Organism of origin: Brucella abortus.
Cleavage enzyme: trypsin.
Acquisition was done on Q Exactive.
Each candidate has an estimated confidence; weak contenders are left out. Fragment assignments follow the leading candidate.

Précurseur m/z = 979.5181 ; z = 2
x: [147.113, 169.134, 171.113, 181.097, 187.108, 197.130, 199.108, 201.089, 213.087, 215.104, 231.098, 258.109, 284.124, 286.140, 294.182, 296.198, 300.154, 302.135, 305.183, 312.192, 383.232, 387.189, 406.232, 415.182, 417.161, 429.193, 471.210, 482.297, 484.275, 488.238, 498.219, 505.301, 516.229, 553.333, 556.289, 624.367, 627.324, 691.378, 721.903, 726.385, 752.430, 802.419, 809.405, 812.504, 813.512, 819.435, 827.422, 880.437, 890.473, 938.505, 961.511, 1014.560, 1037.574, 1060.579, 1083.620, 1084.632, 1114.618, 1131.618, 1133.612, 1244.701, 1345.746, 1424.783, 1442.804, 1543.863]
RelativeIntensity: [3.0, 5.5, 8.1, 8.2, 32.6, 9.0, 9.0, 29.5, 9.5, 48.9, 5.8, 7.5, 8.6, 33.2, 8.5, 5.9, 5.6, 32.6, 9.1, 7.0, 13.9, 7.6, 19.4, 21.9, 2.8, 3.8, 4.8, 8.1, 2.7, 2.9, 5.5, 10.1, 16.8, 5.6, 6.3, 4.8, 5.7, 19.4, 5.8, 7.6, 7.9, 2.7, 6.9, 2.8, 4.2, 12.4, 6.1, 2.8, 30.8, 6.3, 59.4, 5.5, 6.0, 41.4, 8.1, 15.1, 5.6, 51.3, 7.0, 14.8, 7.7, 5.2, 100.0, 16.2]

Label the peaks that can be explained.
{"147.113": "y1", "171.113": "int. VA", "181.097": "int. TP-H2O", "187.108": "a2", "199.108": "int. TP", "213.087": "int. ET-H2O", "215.104": "b2", "231.098": "int. ET", "284.124": "int. AET-H2O", "286.140": "b3", "294.182": "int. PTL-H2O", "300.154": "int. VAE", "302.135": "int. AET", "305.183": "y3", "312.192": "int. PTL", "383.232": "int. PTLA", "387.189": "a4", "406.232": "y4", "415.182": "b4", "482.297": "int. PTLAV", "488.238": "a5", "498.219": "b5-H2O", "505.301": "y5", "516.229": "b5", "553.333": "int. PTLAVA", "691.378": "y6", "721.903": "y14++", "802.419": "y7-NH3", "809.405": "b8-H2O", "819.435": "y7", "827.422": "b8", "880.437": "b9-H2O", "890.473": "y8", "961.511": "y9", "1060.579": "y10", "1131.618": "y11", "1244.701": "y12", "1345.746": "y13", "1424.783": "y14-H2O", "1442.804": "y14", "1543.863": "y15"}

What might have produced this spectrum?
DVAETPTLAVAAQWVTSAK (firm, 99%)